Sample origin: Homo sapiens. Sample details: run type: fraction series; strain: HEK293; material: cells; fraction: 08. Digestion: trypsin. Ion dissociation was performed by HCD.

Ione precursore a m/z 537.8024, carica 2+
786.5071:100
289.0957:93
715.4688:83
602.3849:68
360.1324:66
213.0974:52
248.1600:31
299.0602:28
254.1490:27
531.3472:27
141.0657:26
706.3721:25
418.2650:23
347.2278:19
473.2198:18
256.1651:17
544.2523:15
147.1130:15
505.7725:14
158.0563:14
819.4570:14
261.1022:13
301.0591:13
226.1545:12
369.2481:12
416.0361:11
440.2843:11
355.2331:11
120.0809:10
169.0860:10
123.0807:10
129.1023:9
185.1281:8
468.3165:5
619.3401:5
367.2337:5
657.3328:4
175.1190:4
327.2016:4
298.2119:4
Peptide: (+43.01)-GGMALALAVTK
Probability correct: 0.99
Modified residues: carbamylation on the N-terminus; Molecular formula: C46H83N13O14S; Mass error: -0.1 ppm; Matched intensity: 69%; Protein's organism: Homo sapiens; Precursor neutral mass: 1073.590 Da
Fragment ions:
129.1023: y1-H2O+
147.1130: y1+
158.0563: b2+
185.1281: AL internal
248.1600: y2+
256.1651: ALA internal
261.1022: a3+
289.0957: b3+
298.2119: LAL internal
347.2278: y3+
355.2331: ALAV internal
360.1324: b4+
369.2481: ALAL internal
418.2650: y4+
473.2198: b5+
531.3472: y5+
544.2523: b6+
602.3849: y6+
657.3328: b7+
715.4688: y7+
786.5071: y8+